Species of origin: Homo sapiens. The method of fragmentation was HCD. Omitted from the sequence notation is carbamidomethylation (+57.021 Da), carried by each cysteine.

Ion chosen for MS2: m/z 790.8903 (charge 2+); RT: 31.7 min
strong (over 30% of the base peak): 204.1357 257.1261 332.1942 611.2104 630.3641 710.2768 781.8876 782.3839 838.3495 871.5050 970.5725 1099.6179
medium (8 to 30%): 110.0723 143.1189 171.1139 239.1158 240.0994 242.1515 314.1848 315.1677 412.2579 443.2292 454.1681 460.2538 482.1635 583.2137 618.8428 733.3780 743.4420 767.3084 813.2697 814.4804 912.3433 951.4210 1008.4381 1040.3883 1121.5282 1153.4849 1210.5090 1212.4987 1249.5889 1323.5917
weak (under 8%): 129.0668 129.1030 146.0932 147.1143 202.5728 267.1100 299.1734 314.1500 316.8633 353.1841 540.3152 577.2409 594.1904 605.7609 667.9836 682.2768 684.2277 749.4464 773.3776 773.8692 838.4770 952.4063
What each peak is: 147.1143 y1; 204.1357 y2; 332.1942 y3; 460.2538 y4; 630.3641 y6; 743.4420 y7; 814.4804 y8; 871.5050 y9; 970.5725 y10; 1099.6179 y11; 618.8428 y12^2; 733.3780 y14^2; 482.1635 b4; 611.2104 b5; 710.2768 b6; 951.4210 b9; 1008.4381 b10; 1121.5282 b11; 1249.5889 b12; 129.1030 y1-18; 314.1848 y3-18; 315.1677 y3-17; 443.2292 y4-17; 454.1681 a4; 583.2137 a5; 781.8876 precursor-18^2; 782.3839 precursor-17^2; 129.0668 internal GA; 143.1189 internal LG-28; 171.1139 internal LG; 239.1158 internal HE-28; 242.1515 internal LQ; 257.1261 internal QQ; 267.1100 internal HE; 299.1734 internal GLQ; 314.1500 internal QQG; 412.2579 internal LGLQ; 110.0723 imm. H
Ranked matches:
* DNDHEVGALGLQQGK [confident]
Elemental formula: C65H105N21O25; Monoisotopic mass: 1579.7590 Da; Precursor mass error: +4.4 ppm; Bonds covered: 13 of 14; Protein match: Myosin light chain kinase 3 (MYLK3, Q32MK0); Position in protein: 435-449; Observed mass: 1579.766 Da; Residues the ladder does not order: N2-D3